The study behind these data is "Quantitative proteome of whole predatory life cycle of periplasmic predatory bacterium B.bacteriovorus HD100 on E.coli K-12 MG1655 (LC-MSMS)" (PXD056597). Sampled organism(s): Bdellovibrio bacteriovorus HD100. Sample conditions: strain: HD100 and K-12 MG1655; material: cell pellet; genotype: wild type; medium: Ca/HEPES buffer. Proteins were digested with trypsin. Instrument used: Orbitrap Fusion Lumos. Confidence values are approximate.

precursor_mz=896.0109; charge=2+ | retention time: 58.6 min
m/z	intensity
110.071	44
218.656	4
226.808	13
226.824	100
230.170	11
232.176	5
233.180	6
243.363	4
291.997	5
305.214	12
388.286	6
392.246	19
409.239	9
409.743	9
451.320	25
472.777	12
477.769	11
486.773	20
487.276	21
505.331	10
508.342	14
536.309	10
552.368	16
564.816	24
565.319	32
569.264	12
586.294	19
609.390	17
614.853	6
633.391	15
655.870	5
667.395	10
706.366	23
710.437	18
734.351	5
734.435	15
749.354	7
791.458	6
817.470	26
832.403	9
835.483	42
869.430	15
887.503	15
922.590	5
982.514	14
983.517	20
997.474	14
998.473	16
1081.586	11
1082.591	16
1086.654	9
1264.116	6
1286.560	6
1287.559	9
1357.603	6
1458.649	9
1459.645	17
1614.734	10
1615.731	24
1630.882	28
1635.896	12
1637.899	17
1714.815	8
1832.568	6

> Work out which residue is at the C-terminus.
Lysine, i.e. K.

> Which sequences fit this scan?
(tmtpro)-SQADYLVTTGK(tmtpro) (0.99)

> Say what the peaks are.
tag ion 305.214 | b1 392.246 | y1 451.320 | y2 508.342 | y3 609.390 | b4 706.366 | y4 710.437 | b5 869.430 | precursor-NH3 2+ 887.503 | y6 922.590 | b6 982.514 | b7 1081.586
Probable second peptide in the scan: (tmtpro)-SIGATTHVGVTASSDTFYPGQER (3+), giving b2 505.331 | y5 586.294 | b4 633.391 | b5 734.435 | y6 749.354 | b6 835.483 | y8 997.474 | y11 1286.560 | y12 1357.603 | y13 1458.649 | y15 1614.734